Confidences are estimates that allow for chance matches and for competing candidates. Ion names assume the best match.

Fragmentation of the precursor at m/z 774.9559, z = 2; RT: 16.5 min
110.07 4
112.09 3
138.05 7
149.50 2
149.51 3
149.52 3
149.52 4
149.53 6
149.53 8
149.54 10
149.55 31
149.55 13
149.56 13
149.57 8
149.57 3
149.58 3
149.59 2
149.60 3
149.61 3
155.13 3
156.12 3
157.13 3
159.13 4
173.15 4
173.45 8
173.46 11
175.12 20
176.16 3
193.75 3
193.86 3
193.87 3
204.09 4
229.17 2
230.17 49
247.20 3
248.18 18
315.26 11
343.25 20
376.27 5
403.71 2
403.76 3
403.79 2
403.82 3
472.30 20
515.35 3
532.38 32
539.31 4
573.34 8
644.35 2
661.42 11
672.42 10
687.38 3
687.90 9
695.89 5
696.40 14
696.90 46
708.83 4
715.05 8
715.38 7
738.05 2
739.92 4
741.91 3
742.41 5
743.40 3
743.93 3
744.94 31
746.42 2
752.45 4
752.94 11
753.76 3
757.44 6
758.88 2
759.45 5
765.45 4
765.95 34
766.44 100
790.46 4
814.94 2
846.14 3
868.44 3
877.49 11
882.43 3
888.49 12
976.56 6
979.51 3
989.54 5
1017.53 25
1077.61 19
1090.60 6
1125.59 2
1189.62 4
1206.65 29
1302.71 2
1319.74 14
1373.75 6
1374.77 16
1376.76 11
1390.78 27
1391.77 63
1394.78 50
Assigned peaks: 112.09 -> imm R-NH3, 175.12 -> y1, 230.17 -> intact tag, 315.26 -> a1, 343.25 -> b1, 472.30 -> b2, 515.35 -> y2-NH3, 532.38 -> y2, 539.31 -> y7²⁺, 573.34 -> b3, 661.42 -> y3, 672.42 -> b4, 687.90 -> b8²⁺, 759.45 -> b5, 765.95 -> precursor-H2O²⁺, 766.44 -> precursor-NH3²⁺, 790.46 -> y4, 877.49 -> y5, 888.49 -> b6, 976.56 -> y6, 989.54 -> a7, 1017.53 -> b7, 1077.61 -> y7, 1189.62 -> y8-NH3, 1206.65 -> y8
Candidate sequences:
- [TMT6plex]-LETVSEEK[TMT6plex]R, probability 99%
Calculated monoisotopic mass: 1547.8925 Da
Cleavages seen: 8 of 8
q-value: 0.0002
Source protein: 2-oxoglutarate and iron-dependent oxygenase domain-containing protein 2 (OGFOD2, Q6N063)
Protein's organism: Homo sapiens
Neutral mass: 1547.897 Da

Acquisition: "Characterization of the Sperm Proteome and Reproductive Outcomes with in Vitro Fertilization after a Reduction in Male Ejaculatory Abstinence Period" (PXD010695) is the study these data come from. This one is from Homo sapiens. Recorded for this sample: material: sperm from semen; clinical group: normal. Cleavage enzyme: trypsin. Instrument: Orbitrap Fusion, HCD.